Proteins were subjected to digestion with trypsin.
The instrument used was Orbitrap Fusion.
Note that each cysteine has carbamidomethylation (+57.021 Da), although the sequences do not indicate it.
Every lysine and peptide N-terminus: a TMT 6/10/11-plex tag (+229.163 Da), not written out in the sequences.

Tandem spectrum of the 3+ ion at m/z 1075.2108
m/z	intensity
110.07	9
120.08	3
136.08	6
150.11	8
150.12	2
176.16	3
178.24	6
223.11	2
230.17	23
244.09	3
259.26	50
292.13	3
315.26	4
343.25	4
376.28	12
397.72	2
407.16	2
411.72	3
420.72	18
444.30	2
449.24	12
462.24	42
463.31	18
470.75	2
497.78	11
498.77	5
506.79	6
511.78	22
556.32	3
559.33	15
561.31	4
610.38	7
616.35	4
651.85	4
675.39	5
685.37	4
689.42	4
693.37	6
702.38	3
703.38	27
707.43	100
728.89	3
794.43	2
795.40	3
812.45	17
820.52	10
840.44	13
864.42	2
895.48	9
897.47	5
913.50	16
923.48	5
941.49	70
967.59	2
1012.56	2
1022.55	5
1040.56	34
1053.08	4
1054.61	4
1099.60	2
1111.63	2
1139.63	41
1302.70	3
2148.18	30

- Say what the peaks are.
  376.28 -> y1+; 463.31 -> y2+; 610.38 -> y3+; 707.43 -> y4+; 820.52 -> y5+; 967.59 -> y6+; 1054.61 -> y7+; 343.25 -> b1+; 444.30 -> b2+; 559.33 -> b3+; 616.35 -> b4+; 703.38 -> b5+; 840.44 -> b6+; 420.72 -> b6++; 941.49 -> b7+; 1040.56 -> b8+; 1139.63 -> b9+; 1302.70 -> b10+; 651.85 -> b10++; 702.38 -> b11++; 795.40 -> b13++; 689.42 -> y4-H2O+; 685.37 -> b5-H2O+; 411.72 -> b6-H2O++; 923.48 -> b7-H2O+; 462.24 -> b7-H2O++; 1022.55 -> b8-H2O+; 511.78 -> b8-H2O++; 561.31 -> b9-H2O++; 693.37 -> b11-H2O++; 728.89 -> b12-H2O++; 315.26 -> a1+; 675.39 -> a5+; 812.45 -> a6+; 913.50 -> a7+; 1012.56 -> a8+; 1111.63 -> a9+; 244.09 -> internal QD; 292.13 -> internal YQ; 407.16 -> internal YQD; 110.07 -> H immonium; 120.08 -> F immonium; 136.08 -> Y immonium; 230.17 -> cleaved tag

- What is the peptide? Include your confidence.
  {"ITDGSHTVVYTADSSYQDSFIPFSK": "99%"}

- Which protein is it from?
  Probable metallo-hydrolase YhfI (yhfI, O07607), residues 143 to 167.